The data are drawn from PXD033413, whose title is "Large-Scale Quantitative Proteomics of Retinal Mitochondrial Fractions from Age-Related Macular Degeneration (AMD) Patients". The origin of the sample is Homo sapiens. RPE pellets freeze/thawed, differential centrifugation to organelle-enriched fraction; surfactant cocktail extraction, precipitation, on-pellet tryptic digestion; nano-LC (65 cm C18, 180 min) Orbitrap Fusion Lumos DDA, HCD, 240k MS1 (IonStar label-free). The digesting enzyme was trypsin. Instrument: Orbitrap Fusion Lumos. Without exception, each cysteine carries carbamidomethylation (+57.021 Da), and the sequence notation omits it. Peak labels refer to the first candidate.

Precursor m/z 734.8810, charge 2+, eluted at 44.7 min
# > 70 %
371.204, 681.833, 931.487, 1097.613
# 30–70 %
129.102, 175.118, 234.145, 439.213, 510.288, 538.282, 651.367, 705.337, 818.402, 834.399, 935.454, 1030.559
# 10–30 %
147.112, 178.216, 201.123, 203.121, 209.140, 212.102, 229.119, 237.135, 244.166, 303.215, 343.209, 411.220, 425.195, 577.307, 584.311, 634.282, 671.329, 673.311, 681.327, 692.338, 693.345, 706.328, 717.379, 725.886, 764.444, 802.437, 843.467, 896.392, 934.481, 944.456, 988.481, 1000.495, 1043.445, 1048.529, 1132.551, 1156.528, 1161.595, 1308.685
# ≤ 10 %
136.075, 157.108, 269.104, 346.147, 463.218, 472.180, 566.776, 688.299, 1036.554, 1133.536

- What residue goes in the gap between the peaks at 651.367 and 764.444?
  The distance between the peaks is 113.077, which fits the residue mass of leucine or isoleucine (L/I), 113.084.

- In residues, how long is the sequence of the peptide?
  Its length is 14 residues.

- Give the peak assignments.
  129.102 = y1-18; 147.112 = y1; 234.145 = y2; 411.220 = a4; 425.195 = internal GMHV; 439.213 = b4; 463.218 = y4; 510.288 = a5; 538.282 = b5; 584.311 = y11^2; 634.282 = y6; 651.367 = b6; 688.299 = y7-17; 725.886 = parent-18^2; 764.444 = b7; 818.402 = y8; 931.487 = y9; 1030.559 = y10

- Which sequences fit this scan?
  1) LGMHVIIAGNNDSK | 0.99
Likely co-fragmented peptide: VEGTDGHEAFLLTEGSEEKR/3 at m/z 735.35, with 175.118 = y1; 229.119 = b2; 303.215 = y2; 834.399 = y7; 1043.445 = b10; 1048.529 = y9; 1156.528 = b11; 1308.685 = y11